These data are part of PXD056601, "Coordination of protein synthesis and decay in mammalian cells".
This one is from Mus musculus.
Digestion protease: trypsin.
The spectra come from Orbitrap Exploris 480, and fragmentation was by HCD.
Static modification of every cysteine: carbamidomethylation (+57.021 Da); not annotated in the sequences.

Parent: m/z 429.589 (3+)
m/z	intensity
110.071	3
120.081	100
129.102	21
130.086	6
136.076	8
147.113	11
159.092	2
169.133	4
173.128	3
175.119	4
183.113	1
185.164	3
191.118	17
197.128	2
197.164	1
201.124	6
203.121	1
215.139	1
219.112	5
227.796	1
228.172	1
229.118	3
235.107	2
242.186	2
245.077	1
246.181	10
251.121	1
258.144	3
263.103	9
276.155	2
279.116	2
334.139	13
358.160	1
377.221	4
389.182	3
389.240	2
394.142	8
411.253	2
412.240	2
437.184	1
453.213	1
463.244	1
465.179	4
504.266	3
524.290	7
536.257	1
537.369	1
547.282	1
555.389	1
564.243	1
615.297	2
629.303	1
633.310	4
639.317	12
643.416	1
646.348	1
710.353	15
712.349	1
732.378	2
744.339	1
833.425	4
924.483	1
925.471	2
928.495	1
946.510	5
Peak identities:
147.113	y1+
276.155	y2+
389.240	y3+
504.266	y4+
633.310	y5+
732.378	y6+
833.425	y7+
946.510	y8+
555.389	b5+
129.102	y1-H2O+
130.086	y1-NH3+
258.144	y2-H2O+
615.297	y5-H2O+
928.495	y8-H2O+
185.164	a2+
Interpretation: VLKLTVEDLEK (fairly high)
Modified residues: none
Chemical formula: C58H103N13O19
Theoretical neutral mass: 1285.7493 Da
Explained intensity: 20%
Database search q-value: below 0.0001
Protein match: Microtubule-associated protein RP/EB family member 1 (Mapre1, Q61166)
Position in protein: 202-212
Protein's organism: Mus musculus
Observed mass: 1285.745 Da
Likely also present: FADFMVK, 2+, precursor 429.21. Ions: b2+ 219.112, y2+ 246.181, b3+ 334.139, y3+ 377.221, y4+ 524.290, y5+ 639.317, y6+ 710.353